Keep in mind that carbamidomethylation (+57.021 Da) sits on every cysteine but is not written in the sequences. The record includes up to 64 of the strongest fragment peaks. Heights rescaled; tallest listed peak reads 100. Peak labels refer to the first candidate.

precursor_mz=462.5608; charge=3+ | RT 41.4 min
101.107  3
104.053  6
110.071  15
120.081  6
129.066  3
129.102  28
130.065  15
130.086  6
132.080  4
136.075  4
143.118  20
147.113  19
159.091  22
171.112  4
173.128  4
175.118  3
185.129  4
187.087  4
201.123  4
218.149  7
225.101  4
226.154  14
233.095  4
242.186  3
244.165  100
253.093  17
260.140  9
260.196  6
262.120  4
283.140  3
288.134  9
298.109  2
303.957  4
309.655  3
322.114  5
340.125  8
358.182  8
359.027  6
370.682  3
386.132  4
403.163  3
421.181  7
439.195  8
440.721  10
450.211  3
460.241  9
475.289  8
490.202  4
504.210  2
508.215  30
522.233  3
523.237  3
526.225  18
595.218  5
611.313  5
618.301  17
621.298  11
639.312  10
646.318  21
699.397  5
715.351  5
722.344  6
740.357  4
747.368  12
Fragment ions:
- y1, 147.113
- y2, 244.165
- y4, 460.241
- y5, 646.318
- y6, 747.368
- b2, 253.093
- b3, 340.125
- b4, 439.195
- b5, 526.225
- b6, 639.312
- b7, 740.357
- b7 2+, 370.682
- y1-H2O, 129.102
- y1-NH3, 130.086
- y2-H2O, 226.154
- b3-H2O, 322.114
- b4-H2O, 421.181
- b5-H2O, 508.215
- b6-H2O, 621.298
- b7-H2O, 722.344
- a2, 225.101
- a6, 611.313
- internal SL-CO, 173.128
- internal SL, 201.123
- internal TW-CO, 260.140
- internal TW, 288.134
- internal WTD, 403.163
- internal TWTD, 504.210
- immonium K, 101.107
- immonium H, 110.071
- immonium W, 159.091
Candidate sequences:
- HDSVSLTWTDPK, probability 99%
Formula: C61H92N16O21 | Share of listed intensity explained: 69% | Bond coverage: 9 of 11 | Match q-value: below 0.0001 | Species: Mus musculus

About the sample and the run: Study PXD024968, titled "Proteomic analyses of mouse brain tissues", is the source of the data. Organism: Mus musculus. The protein sample was treated with trypsin for digestion. Peptides were fragmented with HCD and the spectra were recorded on Q Exactive HF.